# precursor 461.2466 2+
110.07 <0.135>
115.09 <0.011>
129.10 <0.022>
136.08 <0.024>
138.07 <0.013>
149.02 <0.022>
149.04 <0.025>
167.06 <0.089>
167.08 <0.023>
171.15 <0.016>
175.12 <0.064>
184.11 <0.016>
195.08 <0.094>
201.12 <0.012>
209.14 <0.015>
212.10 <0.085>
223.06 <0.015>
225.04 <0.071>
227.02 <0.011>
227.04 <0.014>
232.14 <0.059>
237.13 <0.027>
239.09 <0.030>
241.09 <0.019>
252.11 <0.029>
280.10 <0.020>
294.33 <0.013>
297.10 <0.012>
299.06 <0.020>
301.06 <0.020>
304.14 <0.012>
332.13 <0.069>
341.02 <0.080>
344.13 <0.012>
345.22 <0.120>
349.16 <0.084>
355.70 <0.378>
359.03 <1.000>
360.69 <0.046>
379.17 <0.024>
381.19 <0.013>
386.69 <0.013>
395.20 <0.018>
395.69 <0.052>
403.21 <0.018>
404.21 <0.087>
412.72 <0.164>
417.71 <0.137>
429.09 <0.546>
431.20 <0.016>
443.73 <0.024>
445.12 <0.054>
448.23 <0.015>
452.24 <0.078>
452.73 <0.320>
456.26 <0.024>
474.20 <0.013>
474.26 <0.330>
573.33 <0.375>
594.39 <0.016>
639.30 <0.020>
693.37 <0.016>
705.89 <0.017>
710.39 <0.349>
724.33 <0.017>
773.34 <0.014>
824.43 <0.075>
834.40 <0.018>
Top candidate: PNHVELGR
Confidence: very high, 99%
Modifications: none | Elemental formula: C39H64N14O12 | Calculated monoisotopic mass: 920.4828 Da | Share of listed intensity explained: 53% | Bond coverage: 7 of 7 | Protein: Vacuolar protein sorting-associated protein 18 homolog (VPS18, Q9P253) | Neutral mass: 920.479 Da | Order taken from the database: none
Assignments: {"355.70": "y6²⁺", "573.33": "y5", "710.39": "y6", "474.26": "y4", "452.73": "prec-NH3²⁺", "412.72": "y7²⁺", "110.07": "imm. H", "345.22": "y3", "195.08": "b2-NH3", "404.21": "y7-NH3²⁺", "212.10": "b2", "349.16": "b3", "452.24": "prec-H2O²⁺", "824.43": "y7", "332.13": "b3-NH3", "175.12": "y1", "232.14": "y2", "252.11": "int(NH)", "237.13": "int(HV)", "456.26": "y4-H2O", "693.37": "y6-NH3", "431.20": "b4-NH3", "184.11": "a2", "209.14": "int(HV-CO)", "448.23": "b4"}

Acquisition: Source species: Homo sapiens. Fragmented using HCD.